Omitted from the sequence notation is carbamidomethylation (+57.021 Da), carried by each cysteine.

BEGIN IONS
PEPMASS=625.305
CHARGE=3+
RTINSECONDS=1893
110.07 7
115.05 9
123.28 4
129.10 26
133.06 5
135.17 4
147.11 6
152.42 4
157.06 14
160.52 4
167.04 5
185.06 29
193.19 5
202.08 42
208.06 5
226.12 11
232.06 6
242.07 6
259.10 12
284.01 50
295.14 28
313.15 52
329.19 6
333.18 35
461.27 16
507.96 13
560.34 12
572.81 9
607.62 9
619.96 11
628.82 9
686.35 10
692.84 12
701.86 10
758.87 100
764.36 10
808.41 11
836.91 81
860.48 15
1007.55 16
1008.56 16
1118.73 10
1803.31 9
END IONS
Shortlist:
  SNGVDQEHFSNVVKGEK | confident, 99%
PTMs: none
Chemical formula: C79H124N24O29
Explained intensity: 58%
Bond coverage: 10 of 16
Protein match: Tropomodulin-3 (TMOD3, Q9NYL9)
Position in protein: 156-172
Protein's organism: Homo sapiens
Precursor neutral mass: 1872.893 Da
Order not shown by the fragments: S1-N2, D5-E7, S10-V12, G15-E16
Explained peaks: 110.07 (imm H) | 129.10 (y1-H2O) | 147.11 (y1) | 185.06 (b2-NH3) | 202.08 (b2) | 242.07 (b3-NH3) | 259.10 (b3) | 333.18 (y3) | 461.27 (y4) | 560.34 (y5) | 572.81 (y10^2) | 692.84 (y12-NH3^2) | 758.87 (y13^2) | 808.41 (y14^2) | 836.91 (y15^2) | 860.48 (y8) | 1007.55 (y9)

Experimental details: Derived from Homo sapiens. Fragmented by HCD.